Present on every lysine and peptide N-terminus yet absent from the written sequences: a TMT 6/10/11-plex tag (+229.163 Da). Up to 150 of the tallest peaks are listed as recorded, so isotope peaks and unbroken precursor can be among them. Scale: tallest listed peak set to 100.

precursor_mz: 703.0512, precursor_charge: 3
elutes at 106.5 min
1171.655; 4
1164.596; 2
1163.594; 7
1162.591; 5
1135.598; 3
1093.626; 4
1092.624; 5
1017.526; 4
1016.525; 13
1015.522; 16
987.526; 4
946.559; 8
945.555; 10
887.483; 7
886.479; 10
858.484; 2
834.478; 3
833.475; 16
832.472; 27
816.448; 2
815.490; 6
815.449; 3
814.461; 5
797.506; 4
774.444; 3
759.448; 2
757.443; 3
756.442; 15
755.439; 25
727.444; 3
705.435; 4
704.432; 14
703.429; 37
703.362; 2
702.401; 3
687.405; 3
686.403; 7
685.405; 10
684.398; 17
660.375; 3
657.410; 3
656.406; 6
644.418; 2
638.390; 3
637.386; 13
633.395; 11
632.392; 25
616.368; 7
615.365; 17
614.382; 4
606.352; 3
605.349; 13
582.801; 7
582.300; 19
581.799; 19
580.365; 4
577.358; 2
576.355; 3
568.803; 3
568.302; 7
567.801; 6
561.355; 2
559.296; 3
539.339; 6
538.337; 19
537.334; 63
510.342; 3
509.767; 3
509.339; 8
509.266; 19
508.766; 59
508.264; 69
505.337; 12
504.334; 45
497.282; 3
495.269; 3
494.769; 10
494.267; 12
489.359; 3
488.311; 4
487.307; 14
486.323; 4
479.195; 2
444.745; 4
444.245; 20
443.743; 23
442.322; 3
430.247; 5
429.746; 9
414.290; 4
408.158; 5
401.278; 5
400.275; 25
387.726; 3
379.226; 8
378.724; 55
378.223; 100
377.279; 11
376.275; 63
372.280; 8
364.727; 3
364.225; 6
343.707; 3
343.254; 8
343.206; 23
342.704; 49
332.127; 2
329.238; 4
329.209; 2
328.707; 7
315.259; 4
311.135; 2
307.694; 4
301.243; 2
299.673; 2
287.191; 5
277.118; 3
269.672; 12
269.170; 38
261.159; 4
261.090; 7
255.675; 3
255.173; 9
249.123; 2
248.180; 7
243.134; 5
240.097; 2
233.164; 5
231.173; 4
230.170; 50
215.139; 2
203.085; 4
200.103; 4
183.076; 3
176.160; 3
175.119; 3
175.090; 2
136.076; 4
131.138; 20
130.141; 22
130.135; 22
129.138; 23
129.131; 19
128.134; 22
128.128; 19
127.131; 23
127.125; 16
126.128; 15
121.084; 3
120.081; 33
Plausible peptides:
* GIHFAMEFLEAQQK	99%
Mass error: -1.0 ppm; Matched intensity: 84%; Measured neutral mass: 2106.132 Da; Stretches of unproven order: E10-A11
Identified fragments: Imm-F (120.08), Imm-F 13C (121.08), tag reporter (126.13), tag reporter (127.13), tag reporter (127.13), tag reporter (128.13), tag reporter (128.13), tag reporter (129.13), tag reporter (129.14), tag reporter (130.14), tag reporter (130.14), tag reporter (131.14), int(AM-CO) (175.09), int(AQ) (200.10), int(AM) (203.09), int(LE-CO) (215.14), cleaved tag (230.17), cleaved tag 13C (231.17), int(FL-CO) (233.16), int(LE) (243.13), int(EF-CO) (249.12), int(ME) (261.09), int(FL) (261.16), b3++ (269.17), b3++ 13C (269.67), int(EF) (277.12), b1 (287.19), int(AME) (332.13), b4++ (342.70), b4++ 13C (343.21), b4++ 13C2 (343.71), a2 (372.28), y1 (376.28), y1 13C (377.28), b5++ (378.22), b5++ 13C (378.72), b5++ 13C2 (379.23), b2 (400.28), b2 13C (401.28), int(MEF) (408.16), b6++ (443.74), b6++ 13C (444.25), b6++ 13C2 (444.75), int(FAME) (479.20), y2-H2O (486.32), y2-NH3 (487.31), y2-NH3 13C (488.31), y2 (504.33), y2 13C (505.34), b7++ (508.26), b7++ 13C (508.77), b7++ 13C2 (509.27), a3 (509.34), b7++ 13C3 (509.77), a3 13C (510.34), b3 (537.33), b3 13C (538.34), b3 13C2 (539.34), b8++ (581.80), b8++ 13C (582.30), b8++ 13C2 (582.80), y3-H2O (614.38), y3-NH3 (615.37), y3-NH3 13C (616.37), y3 (632.39), y3 13C (633.40), a4 (656.41), a4 13C (657.41), b4 (684.40), b4 13C (685.41), b4 13C2 (686.40), b4 13C3 (687.41), a5 (727.44), b5 (755.44), b5 13C (756.44), b5 13C2 (757.44), y5-H2O (814.46), y5-NH3 (815.45), y5-NH3 13C (816.45), y5 (832.47), y5 13C (833.48), y5 13C2 (834.48), a6 (858.48), b6 (886.48), b6 13C (887.48), y6 (945.56), y6 13C (946.56), a7 (987.53), b7 (1015.52), b7 13C (1016.53), b7 13C2 (1017.53), y7 (1092.62), y7 13C (1093.63), b8 (1162.59), b8 13C (1163.59), b8 13C2 (1164.60)

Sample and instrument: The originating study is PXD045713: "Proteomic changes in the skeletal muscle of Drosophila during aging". Species: Drosophila melanogaster. The sample: run type: fraction series; strain: w1118; material: thorax (skeletal muscle), male; mixed conditions: age 1 week and 8 weeks; fraction: 6. The peptides result from digestion with trypsin. The instrument was Orbitrap Fusion, and the fragmentation method was HCD.